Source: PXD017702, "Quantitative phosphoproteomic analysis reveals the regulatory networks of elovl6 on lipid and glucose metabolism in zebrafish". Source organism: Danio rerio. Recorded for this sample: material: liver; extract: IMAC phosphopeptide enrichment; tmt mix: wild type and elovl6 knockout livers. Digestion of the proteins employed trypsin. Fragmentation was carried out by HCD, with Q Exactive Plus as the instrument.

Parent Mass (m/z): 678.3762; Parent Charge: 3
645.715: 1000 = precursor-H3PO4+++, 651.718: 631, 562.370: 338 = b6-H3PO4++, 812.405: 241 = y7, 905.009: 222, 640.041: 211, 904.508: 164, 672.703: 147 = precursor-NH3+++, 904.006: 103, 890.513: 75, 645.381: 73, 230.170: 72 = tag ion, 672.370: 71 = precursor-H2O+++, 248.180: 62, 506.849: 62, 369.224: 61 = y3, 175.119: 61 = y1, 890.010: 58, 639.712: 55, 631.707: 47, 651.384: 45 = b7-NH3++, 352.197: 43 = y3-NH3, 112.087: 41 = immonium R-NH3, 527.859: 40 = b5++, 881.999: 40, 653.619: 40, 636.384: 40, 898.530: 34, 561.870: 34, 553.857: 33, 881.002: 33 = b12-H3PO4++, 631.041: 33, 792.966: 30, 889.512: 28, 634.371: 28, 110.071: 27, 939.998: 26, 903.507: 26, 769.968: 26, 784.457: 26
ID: [TMT6plex]-TLK[TMT6plex]PRS[Phospho]PTNMPPR [90%]
Modified residues: a TMT 6/10/11-plex tag on the N-terminus, a TMT 6/10/11-plex tag on K3 and phosphorylation on S6
Elemental formula: C80[13C]8H152N23[15N]2O25PS
Mass error: +0.4 ppm
Intensity explained: 50%
Bonds covered: 4 of 12
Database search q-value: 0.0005
Source protein: Zinc finger CCCH domain-containing protein 18 (zc3h18, Q1LUE5)
Protein positions: 614-626
Observed mass: 2032.107 Da